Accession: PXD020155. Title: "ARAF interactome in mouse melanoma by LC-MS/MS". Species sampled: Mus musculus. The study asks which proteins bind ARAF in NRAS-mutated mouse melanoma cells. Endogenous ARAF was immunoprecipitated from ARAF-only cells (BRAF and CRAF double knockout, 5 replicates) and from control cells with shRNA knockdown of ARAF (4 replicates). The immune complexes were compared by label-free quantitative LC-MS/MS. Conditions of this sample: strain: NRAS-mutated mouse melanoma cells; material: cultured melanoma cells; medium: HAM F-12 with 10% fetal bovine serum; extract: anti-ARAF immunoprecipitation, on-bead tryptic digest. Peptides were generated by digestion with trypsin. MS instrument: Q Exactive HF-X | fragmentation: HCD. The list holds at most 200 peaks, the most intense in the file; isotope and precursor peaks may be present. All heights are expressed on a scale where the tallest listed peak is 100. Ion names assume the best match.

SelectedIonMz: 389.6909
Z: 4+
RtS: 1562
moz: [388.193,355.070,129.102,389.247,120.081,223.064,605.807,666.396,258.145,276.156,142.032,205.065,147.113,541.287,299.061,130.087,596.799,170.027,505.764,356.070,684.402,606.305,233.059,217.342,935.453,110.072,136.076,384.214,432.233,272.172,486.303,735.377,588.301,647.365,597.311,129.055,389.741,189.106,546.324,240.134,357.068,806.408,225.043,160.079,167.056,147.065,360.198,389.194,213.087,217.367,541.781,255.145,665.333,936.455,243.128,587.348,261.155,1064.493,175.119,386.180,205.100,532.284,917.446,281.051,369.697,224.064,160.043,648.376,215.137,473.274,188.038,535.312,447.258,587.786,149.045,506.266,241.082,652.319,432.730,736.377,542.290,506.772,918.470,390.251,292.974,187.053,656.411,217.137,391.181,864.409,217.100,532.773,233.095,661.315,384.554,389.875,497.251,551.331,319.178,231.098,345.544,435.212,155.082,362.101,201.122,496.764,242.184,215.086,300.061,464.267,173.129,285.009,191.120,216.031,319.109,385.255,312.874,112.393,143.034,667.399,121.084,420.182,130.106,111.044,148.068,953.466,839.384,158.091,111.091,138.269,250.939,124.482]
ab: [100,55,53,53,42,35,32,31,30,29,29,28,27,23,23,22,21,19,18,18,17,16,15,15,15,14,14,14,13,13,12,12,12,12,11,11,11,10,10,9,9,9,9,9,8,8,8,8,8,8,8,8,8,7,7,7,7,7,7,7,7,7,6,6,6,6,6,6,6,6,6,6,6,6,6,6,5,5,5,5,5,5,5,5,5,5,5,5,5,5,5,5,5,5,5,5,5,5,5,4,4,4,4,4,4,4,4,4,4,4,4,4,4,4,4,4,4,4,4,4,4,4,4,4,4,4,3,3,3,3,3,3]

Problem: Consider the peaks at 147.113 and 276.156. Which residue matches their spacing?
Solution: A gap of 129.043 fits glutamate (E), residue mass 129.043.

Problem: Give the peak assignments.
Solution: 147.113 -> y1 +K | 276.156 -> y2 +E | 432.233 -> y7++ | 505.764 -> y8++ +F | 541.287 -> y9++ +A | 605.807 -> y10++ +E | 217.100 -> b2 +IC | 129.102 -> y1-H2O | 130.087 -> y1-NH3 | 258.145 -> y2-H2O | 588.301 -> y5-H2O | 496.764 -> y8-H2O++ | 497.251 -> y8-NH3++ | 532.284 -> y9-H2O++ | 532.773 -> y9-NH3++ | 596.799 -> y10-H2O++ | 661.315 -> y11-H2O++ | 189.106 -> a2 | 362.101 -> int CEE | 120.081 -> Imm-F | 121.084 -> Imm-F M+1 | 130.106 -> y1-H2O M+1 | 506.266 -> y8++ M+1 | 506.772 -> y8++ M+2 | 606.305 -> y10++ M+1

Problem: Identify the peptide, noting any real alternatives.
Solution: ICEEAFTRSKDEK
Posterior probability: 99%
Likely also present: RSSGPPTTIPR, 3+, precursor 390.22. Ions: 175.119 -> y1 | 272.172 -> y2 | 385.255 -> y3 | 388.193 -> b4 | 486.303 -> y4 | 587.348 -> y5 | 684.402 -> y6